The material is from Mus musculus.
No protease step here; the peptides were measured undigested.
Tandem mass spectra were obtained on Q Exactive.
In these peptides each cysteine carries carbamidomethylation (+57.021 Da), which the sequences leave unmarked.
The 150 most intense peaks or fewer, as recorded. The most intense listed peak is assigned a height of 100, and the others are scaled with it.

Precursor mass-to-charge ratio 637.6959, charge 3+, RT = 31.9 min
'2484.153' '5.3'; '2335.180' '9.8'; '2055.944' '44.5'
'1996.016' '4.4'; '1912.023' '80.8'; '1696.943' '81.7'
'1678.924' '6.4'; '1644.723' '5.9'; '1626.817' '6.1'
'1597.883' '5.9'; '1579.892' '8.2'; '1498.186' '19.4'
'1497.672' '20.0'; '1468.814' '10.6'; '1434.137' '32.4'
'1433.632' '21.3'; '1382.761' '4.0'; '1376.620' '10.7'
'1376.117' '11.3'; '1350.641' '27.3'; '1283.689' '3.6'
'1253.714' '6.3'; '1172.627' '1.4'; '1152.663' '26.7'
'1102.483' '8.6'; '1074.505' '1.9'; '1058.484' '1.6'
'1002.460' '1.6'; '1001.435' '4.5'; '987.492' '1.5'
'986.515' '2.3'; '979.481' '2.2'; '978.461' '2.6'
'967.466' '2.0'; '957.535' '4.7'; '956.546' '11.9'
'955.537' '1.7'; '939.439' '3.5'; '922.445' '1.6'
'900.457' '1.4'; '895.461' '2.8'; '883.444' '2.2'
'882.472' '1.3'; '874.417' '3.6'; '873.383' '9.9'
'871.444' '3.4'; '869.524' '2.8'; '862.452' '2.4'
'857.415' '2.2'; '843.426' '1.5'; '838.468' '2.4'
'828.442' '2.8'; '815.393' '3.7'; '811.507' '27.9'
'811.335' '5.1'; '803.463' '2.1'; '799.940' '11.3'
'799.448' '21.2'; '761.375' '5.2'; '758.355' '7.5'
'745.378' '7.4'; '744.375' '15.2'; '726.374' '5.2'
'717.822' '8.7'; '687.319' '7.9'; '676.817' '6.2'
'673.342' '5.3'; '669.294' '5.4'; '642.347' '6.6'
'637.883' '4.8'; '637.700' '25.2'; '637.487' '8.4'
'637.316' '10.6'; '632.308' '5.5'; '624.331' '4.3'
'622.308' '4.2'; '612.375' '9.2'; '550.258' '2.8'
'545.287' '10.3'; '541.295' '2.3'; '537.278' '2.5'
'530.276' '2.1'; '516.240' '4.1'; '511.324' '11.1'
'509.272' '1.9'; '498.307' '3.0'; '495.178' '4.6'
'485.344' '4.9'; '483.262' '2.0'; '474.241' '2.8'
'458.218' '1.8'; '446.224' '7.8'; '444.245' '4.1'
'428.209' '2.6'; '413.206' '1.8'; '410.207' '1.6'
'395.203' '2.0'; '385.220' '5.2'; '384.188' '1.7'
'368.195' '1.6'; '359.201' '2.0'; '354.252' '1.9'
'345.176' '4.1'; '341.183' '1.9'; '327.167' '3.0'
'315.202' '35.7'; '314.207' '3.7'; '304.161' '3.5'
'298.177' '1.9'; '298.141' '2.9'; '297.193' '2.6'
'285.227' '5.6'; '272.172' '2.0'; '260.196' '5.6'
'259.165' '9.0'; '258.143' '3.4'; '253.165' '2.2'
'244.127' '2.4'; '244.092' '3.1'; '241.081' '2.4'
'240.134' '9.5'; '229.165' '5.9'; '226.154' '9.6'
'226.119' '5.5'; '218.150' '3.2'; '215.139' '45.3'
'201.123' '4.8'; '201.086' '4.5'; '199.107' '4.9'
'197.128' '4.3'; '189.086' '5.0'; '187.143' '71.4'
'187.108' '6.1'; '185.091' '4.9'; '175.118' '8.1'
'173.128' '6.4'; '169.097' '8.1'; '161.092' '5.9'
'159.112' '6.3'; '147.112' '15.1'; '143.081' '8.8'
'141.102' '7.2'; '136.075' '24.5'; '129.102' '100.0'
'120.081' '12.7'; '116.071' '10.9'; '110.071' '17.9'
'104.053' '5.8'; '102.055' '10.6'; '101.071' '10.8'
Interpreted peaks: Imm-E = 102.055 | y1-H2O = 129.102 | y1 = 147.112 | a2 = 187.143 | b2-H2O = 197.128 | y2-NH3 = 201.123 | b2 = 215.139 | y2 = 218.150 | y3-H2O = 297.193 | y3-NH3 = 298.177 | b3 = 314.207 | y3 = 315.202 | internal SEK-H2O = 327.167 | internal SEK = 345.176 | internal PVSE = 413.206 | internal VSEK = 444.245 | internal SEKT = 446.224 | y5 = 511.324 | b5 = 530.276 | internal PVSEK = 541.295 | y6 = 612.375 | precursor+++ = 637.700 | internal PVSEKT = 642.347 | y15++ = 799.448 | b8-H2O = 838.468 | y8 = 869.524 | b9 = 955.537 | y9 = 956.546 | y11 = 1152.663 | y12 = 1253.714 | b13-H2O = 1382.761 | y15-H2O = 1579.892 | y15 = 1597.883 | y16-H2O = 1678.924 | y16 = 1696.943
Candidates:
  TLVSEKTPVSEKTPVPAK: confident
Mods: none; Calculated mass: 1910.0724 Da; Mass error: -3.4 ppm; Share of listed intensity explained: 40%; Bond coverage: 12 of 17